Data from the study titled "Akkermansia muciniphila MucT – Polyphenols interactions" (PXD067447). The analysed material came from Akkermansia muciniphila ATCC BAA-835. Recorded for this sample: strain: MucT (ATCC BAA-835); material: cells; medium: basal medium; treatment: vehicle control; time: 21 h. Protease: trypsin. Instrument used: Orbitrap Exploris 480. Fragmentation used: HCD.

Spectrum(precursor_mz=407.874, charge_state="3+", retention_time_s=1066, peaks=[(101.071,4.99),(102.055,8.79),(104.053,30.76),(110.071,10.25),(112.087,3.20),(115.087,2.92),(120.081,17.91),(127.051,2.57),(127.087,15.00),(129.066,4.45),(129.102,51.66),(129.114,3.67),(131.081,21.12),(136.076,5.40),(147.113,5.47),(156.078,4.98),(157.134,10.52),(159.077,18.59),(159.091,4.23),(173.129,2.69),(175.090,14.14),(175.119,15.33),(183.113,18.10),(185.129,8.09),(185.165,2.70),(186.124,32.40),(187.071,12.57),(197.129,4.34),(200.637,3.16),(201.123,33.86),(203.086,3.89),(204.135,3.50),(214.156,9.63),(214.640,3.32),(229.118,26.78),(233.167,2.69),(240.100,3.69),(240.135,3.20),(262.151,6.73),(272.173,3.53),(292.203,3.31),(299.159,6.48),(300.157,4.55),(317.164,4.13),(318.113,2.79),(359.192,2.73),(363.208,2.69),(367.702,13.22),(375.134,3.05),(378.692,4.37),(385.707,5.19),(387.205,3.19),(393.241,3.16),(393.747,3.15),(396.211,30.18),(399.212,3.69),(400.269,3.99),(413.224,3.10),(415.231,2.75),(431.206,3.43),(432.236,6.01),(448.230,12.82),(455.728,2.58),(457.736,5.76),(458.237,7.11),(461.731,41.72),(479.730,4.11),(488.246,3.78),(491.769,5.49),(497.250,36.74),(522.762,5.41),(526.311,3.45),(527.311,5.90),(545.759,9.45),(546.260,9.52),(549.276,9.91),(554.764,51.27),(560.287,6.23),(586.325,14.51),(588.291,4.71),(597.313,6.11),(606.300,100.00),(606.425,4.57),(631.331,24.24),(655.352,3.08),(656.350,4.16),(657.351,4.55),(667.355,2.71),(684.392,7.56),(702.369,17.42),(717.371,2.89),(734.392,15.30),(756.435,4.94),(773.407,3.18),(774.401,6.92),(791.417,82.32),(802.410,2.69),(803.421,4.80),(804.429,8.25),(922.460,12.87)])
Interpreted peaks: 175.119 y1 +R, 262.151 y2 +S, 448.230 y3 +W, 549.276 y4 +T, 606.300 y5 +G, 734.392 y6 +K, 367.702 y6^2+, 791.417 y7 +G, 396.211 y7^2+, 922.460 y8 +M, 461.731 y8^2+, 497.250 y9^2+ +A, 554.764 y10^2+ +D, 229.118 b2 +LD, 300.157 b3 +A, 431.206 y3-NH3, 588.291 y5-H2O, 717.371 y6-NH3, 359.192 y6-NH3^2+, 773.407 y7-H2O, 387.205 y7-H2O^2+, 488.246 y9-H2O^2+, 545.759 y10-H2O^2+, 378.692 b8-H2O^2+, 201.123 a2, 131.081 internal-GT-CO, 159.077 internal-GT, 175.090 internal-AM-CO, 186.124 internal-GK, 187.071 internal-DA, 203.086 internal-AM, 317.164 internal-MGK, 318.113 internal-DAM, 375.134 internal-DAMG, 104.053 imm. M, 112.087 imm. R-NH3, 129.114 imm. R, 159.091 imm. W, 546.260 y10-H2O^2+ M+1
Rank 1: LDAMGKGTWSR (confidence 0.99)
Elemental formula: C52H84N16O16S
Monoisotopic mass: 1220.5972 Da
Backbone bonds with an ion: 10 of 10
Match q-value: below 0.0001
Protein's organism: Akkermansia muciniphila
Order not fixed by the main ion series: none